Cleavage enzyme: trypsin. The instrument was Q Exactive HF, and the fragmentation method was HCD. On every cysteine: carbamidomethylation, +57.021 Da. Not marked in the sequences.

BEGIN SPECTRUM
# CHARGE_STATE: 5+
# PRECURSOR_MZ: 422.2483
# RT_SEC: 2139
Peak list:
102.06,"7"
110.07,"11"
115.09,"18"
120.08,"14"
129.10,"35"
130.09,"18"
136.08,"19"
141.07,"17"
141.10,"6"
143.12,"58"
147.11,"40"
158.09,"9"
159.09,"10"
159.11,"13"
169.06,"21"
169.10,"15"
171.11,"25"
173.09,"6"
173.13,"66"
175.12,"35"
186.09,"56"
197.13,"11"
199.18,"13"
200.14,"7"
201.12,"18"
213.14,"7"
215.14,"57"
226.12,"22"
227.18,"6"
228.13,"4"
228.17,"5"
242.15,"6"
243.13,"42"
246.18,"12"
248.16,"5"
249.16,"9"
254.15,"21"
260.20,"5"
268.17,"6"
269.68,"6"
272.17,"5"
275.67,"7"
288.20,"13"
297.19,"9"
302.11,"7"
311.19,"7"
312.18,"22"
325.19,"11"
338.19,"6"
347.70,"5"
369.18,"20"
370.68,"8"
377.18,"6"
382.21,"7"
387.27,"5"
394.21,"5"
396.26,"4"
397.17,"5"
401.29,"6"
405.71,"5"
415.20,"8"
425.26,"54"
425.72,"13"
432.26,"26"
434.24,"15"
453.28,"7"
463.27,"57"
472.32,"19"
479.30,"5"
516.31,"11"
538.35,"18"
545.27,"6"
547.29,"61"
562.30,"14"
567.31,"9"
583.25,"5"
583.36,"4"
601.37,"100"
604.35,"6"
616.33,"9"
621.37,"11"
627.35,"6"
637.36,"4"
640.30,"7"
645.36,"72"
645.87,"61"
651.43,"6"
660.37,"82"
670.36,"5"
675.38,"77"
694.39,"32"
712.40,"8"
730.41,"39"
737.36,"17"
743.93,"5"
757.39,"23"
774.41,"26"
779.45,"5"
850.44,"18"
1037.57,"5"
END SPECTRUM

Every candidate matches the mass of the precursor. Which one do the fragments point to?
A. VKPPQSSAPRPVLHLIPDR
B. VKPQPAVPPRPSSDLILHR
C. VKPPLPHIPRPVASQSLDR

(B)
Ion types: b and y; matched: 7 for A, 18 for B and 3 for C.

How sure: very high
Labelled peaks: y1 175.12 | y2 312.18 | y3 425.26 | y3 2+ 213.14 | y4 538.35 | y4 2+ 269.68 | y5 651.43 | y9 1037.57 | y11 2+ 645.87 | y12 2+ 694.39 | y12 3+ 463.27 | y13 2+ 743.93 | y14 2+ 779.45 | b2 228.17 | b4 453.28 | b5 2+ 275.67 | b6 621.37 | b6 2+ 311.19 | y1-NH3 158.09 | y11-NH3 2+ 637.36 | b6-NH3 604.35 | internal PAV 268.17 | internal PQPA 394.21 | imm(H) 110.07
Probable co-eluting peptide: ANIDWVK (2+, m/z 423.23): y1 147.11 | b2 186.09 | y2 246.18 | y3 432.26 | y4 547.29 | y5 660.37 | y6 774.41